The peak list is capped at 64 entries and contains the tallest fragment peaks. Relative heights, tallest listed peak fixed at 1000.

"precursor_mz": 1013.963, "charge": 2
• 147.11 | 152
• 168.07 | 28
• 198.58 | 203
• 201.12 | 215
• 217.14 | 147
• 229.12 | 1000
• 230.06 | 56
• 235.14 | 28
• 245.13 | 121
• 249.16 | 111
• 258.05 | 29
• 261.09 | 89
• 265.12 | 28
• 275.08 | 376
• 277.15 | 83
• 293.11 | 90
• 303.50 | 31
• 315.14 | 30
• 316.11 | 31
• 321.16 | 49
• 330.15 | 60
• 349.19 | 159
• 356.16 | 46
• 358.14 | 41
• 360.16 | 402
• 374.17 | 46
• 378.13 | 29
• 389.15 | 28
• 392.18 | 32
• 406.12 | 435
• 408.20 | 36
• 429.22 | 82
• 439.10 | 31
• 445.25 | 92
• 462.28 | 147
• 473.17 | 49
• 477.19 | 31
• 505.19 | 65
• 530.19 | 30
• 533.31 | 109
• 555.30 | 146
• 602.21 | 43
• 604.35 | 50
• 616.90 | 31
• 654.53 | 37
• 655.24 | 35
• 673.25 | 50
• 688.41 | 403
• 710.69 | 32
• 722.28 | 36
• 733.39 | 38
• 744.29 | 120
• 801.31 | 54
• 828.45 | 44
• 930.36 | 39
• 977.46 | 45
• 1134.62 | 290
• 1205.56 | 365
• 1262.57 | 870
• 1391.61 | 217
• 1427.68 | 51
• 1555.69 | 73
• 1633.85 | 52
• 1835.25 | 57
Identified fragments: y(1) 147.11, y(3) 349.19, y(4) 462.28, y(5) 533.31, y(6) 604.35, y(7) 733.39, y(9) 977.46, y(11) 1205.56, y(12) 1262.57, y(13) 1391.61, b(2) 229.12, b(3) 360.16, y(4)-NH3 445.25, a(2) 201.12, ML-CO internal 217.14, ML internal 245.13, LY-CO internal 249.16, EM internal 261.09, YE-CO internal 265.12, LY internal 277.15, YE internal 293.11, DEA internal 316.11, EML-H2O internal 356.16, PME internal 358.14, EML internal 374.17, MLY internal 408.20, PMED internal 473.17, PMEDE internal 602.21, PMEDEA internal 673.25
First choice: VEMLYEGPMEDEAAIAMK
Chance of being right: 99%
Modifications: none | Elemental formula: C87H139N19O30S3 | Cleavages seen: 12 of 17 | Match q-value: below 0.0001 | Organism: Schistosoma mansoni | Observed mass: 2025.911 Da | Order not shown by the fragments: V1-E2, L4-Y5, P8-M9, E10-D11, A16-M17

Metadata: The sample was prepared from Schistosoma mansoni. Recorded for this sample: material: esophageal fragment; time: adult, 45 days after mouse infection. The sample was digested using trypsin.